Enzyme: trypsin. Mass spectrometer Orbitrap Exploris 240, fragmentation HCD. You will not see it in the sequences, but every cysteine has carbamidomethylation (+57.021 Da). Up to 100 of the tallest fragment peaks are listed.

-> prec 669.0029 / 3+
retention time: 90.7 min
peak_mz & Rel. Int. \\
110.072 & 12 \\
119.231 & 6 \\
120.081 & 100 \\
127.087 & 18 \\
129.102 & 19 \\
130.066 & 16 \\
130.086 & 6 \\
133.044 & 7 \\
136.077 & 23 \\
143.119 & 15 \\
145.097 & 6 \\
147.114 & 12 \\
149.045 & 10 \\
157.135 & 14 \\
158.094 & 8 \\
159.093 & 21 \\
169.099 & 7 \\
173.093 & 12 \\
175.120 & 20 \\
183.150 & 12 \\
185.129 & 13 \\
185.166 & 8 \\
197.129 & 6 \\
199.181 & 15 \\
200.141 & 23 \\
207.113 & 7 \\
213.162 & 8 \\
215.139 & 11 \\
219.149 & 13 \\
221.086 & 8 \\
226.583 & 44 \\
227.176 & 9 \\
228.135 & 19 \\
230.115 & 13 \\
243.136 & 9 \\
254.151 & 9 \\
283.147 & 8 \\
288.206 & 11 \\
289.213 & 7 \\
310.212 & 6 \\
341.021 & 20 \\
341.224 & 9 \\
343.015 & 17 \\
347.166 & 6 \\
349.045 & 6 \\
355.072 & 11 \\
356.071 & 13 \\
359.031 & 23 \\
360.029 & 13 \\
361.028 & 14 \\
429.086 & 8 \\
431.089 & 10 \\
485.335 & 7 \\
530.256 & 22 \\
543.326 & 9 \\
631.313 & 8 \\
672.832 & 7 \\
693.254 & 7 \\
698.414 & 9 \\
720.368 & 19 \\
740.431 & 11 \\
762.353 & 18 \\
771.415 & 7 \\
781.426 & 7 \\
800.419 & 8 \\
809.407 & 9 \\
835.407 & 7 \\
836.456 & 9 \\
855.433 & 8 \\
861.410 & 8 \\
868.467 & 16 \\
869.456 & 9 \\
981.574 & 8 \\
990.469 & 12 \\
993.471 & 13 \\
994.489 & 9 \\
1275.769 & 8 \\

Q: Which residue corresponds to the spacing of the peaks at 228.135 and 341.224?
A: A gap of 113.089 fits leucine or isoleucine (L/I), residue mass 113.084.

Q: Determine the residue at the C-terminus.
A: R, that is, arginine.

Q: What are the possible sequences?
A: NLLVMEAMIEVMTPEER, probability 0.99

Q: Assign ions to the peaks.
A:
y1-NH3: 158.094
y1: 175.120
a2: 200.141
b2: 228.135
b3: 341.224
y4: 530.256
y5: 631.313
y6: 762.353
b7: 771.415
y7: 861.410
y8: 990.469